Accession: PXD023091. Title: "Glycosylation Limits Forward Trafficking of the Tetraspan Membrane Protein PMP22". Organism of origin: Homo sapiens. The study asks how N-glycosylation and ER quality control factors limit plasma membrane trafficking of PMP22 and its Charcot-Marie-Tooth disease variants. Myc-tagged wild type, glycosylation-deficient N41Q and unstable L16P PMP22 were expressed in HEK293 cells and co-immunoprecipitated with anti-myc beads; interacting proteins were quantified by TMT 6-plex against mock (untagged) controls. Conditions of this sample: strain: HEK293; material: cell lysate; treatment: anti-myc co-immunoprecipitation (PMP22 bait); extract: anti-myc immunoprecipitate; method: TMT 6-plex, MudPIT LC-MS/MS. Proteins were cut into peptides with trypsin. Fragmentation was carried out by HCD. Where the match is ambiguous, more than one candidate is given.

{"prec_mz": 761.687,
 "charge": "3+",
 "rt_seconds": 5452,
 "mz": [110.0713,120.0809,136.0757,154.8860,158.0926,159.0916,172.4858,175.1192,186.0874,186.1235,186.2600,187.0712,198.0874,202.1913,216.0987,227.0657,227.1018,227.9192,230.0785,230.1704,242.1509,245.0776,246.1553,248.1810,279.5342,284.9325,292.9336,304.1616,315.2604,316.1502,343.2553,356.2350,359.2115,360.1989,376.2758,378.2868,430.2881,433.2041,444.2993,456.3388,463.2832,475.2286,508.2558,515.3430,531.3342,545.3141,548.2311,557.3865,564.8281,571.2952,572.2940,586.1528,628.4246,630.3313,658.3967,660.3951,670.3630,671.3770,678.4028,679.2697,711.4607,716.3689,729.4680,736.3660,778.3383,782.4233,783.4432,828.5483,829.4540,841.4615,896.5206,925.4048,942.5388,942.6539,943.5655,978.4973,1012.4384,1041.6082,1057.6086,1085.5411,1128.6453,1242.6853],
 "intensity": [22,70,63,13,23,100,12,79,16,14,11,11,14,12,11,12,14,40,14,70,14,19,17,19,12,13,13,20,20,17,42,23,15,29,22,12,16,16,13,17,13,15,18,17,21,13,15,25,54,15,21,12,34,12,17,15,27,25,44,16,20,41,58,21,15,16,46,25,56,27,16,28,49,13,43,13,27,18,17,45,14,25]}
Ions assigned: {"175.1192": "y1", "304.1616": "y2", "433.2041": "y3", "548.2311": "y4", "679.2697": "y5", "778.3383": "y6", "925.4048": "y7", "1012.4384": "y8", "343.2553": "b1", "430.2881": "b2", "531.3342": "b3", "678.4028": "b4", "841.4615": "b5", "1085.5411": "b7", "158.0926": "y1-17", "660.3951": "b4-18", "315.2604": "a1", "120.0809": "immonium F", "136.0757": "immonium Y", "159.0916": "immonium W", "230.1704": "tag ion"}
Leading candidate: (+229.16)-LSTFYEDWSFVMDEER
Conf.: 99%
Could also be: none
Monoisotopic mass: 2282.0404 Da; Intensity explained: 38%; Bonds covered: 14 of 15; Source protein: Sorting nexin-29 (SNX29, Q8TEQ0); Residues: 142-157; Stretches of unproven order: E6-D7